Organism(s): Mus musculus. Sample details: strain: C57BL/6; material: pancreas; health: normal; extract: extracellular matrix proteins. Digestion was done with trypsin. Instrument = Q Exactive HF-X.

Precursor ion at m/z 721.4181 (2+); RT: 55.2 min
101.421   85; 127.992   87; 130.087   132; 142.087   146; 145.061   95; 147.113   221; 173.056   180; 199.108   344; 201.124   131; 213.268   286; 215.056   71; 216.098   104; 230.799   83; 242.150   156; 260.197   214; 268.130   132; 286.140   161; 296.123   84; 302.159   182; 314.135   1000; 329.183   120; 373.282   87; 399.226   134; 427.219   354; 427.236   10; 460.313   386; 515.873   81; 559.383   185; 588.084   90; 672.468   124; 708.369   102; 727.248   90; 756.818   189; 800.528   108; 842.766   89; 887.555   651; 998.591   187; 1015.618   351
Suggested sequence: [Formyl]-IGDLQSQIVSLLK
Estimated confidence: strong
Monoisotopic mass: 1440.8188 Da
Error: +2.0 ppm
Matched intensity: 78%
Backbone bonds with an ion: 12 of 12
Observed mass: 1440.822 Da
Order not shown by the fragments: none
Labelled peaks: 130.087 (y1-NH3) | 142.087 (b1) | 145.061 (internal-GD-CO) | 147.113 (y1) | 173.056 (internal-GD) | 199.108 (b2) | 201.124 (internal-SL) | 216.098 (internal-QS) | 242.150 (internal-LQ) | 260.197 (y2) | 286.140 (a3) | 296.123 (b3-H2O) | 314.135 (b3) | 329.183 (internal-LQS) | 373.282 (y3) | 399.226 (a4) | 427.219 (b4) | 460.313 (y4) | 559.383 (y5) | 672.468 (y6) | 800.528 (y7) | 887.555 (y8) | 998.591 (y9-NH3) | 1015.618 (y9)